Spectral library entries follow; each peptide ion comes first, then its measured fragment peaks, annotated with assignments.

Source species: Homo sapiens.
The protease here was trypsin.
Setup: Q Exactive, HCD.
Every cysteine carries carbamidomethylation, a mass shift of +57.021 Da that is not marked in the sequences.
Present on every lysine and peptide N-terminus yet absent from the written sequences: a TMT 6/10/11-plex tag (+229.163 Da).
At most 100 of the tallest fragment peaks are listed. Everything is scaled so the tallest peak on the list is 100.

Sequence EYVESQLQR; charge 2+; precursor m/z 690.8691
(101.071, 23) (immonium Q)
(102.055, 13) (immonium E)
(104.053, 8)
(105.066, 6)
(110.072, 19)
(112.087, 12) (immonium R-NH3)
(113.071, 3)
(115.087, 8)
(116.071, 16)
(120.081, 5)
(133.043, 9)
(136.076, 23) (immonium Y)
(141.102, 4)
(143.081, 6)
(154.061, 4)
(155.081, 5)
(157.108, 6) (y1-H2O)
(158.092, 18) (y1-NH3)
(171.076, 14)
(173.092, 3)
(173.149, 7)
(175.119, 80) (y1)
(175.156, 3)
(176.159, 6)
(178.064, 4)
(181.060, 4)
(184.108, 5)
(186.153, 8)
(188.159, 10)
(197.128, 5)
(198.087, 4)
(199.071, 7)
(215.030, 13)
(216.098, 12)
(226.118, 8)
(227.103, 4)
(229.118, 5)
(229.167, 3)
(230.170, 100) (tag ion)
(235.144, 4)
(242.150, 7)
(248.180, 8)
(251.113, 3)
(252.098, 3)
(268.140, 8)
(269.124, 10)
(273.212, 4)
(279.029, 18)
(281.024, 4)
(286.151, 16) (y2-NH3)
(287.192, 4)
(303.177, 7) (y2)
(307.024, 9)
(327.129, 4)
(331.218, 27) (a1)
(343.255, 4)
(348.051, 3)
(359.212, 37) (b1)
(362.205, 3)
(366.061, 14)
(376.045, 7)
(376.275, 34)
(382.207, 5)
(390.200, 3)
(393.071, 4)
(394.055, 11)
(399.235, 5) (y3-NH3)
(416.261, 4) (y3)
(433.297, 3)
(491.301, 4)
(494.280, 8) (a2)
(522.276, 29) (b2)
(536.306, 12)
(544.321, 3) (y4)
(593.348, 6) (a3)
(621.344, 26) (b3)
(631.351, 22) (y5)
(647.337, 5)
(665.349, 6)
(682.364, 4)
(722.391, 4) (a4)
(750.386, 29) (b4)
(760.391, 6) (y6)
(819.407, 7) (b5-H2O)
(825.377, 5)
(837.417, 13) (b5)
(854.443, 6)
(859.462, 8) (y7)
(937.480, 6) (a6)
(947.468, 7) (b6-H2O)
(965.476, 16) (b6)
(1022.524, 15) (y8)
(1078.559, 5) (b7)
(1151.568, 6)
(1205.584, 3)
(1206.590, 4)
(1208.598, 4)
(1222.609, 8)
(1223.605, 25)
(1226.616, 20)
Certainty: 0.99